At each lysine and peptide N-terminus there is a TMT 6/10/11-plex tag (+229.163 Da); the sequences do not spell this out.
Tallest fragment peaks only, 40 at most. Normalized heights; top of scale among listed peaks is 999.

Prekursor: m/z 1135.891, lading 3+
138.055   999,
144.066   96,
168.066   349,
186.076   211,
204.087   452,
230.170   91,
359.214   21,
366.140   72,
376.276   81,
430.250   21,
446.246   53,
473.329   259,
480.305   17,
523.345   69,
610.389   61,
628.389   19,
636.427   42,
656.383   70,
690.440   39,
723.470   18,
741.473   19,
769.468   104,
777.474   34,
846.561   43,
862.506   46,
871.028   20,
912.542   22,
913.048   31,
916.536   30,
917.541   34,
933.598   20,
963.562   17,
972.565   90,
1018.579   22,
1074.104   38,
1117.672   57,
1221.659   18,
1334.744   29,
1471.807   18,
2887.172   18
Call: AEFN(+1663.61)ITLIHPK picked at isotope +1
Est. probability: 0.90
Modifications: an N-glycan of composition HexNAc5Hex4 on N4; Share of listed intensity explained: 77%; Taxon: Homo sapiens; Observed mass: 3404.651 Da (M+1 peak); Order taken from the database: A1-E2, F3-L7
Fragment annotation:
- HexNAc fragment oxonium, 138.055
- HexNAc oxonium, 204.087
- HexNAc-2H2O oxonium, 168.066
- y_2, 473.329
- HexNAc-H2O oxonium, 186.076
- HexNAc fragment oxonium, 144.066
- intact tag, 230.170
- Y1 2+, 972.565
- y_1, 376.276
- HexHexNAc oxonium, 366.140
- y_3, 610.389
- Y2 2+, 1074.104
- b_7, 1018.579
- b_2, 430.250
- Y0 2+, 871.028
- y_4, 723.470

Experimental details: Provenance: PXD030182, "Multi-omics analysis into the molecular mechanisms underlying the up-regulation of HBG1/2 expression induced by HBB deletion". Species of origin: Homo sapiens. Sample conditions: strain: HUDEP2; material: cells; mixed conditions: wild type and HBB knockout. Proteins were cut into peptides with trypsin. Instrument: LTQ Orbitrap, HCD.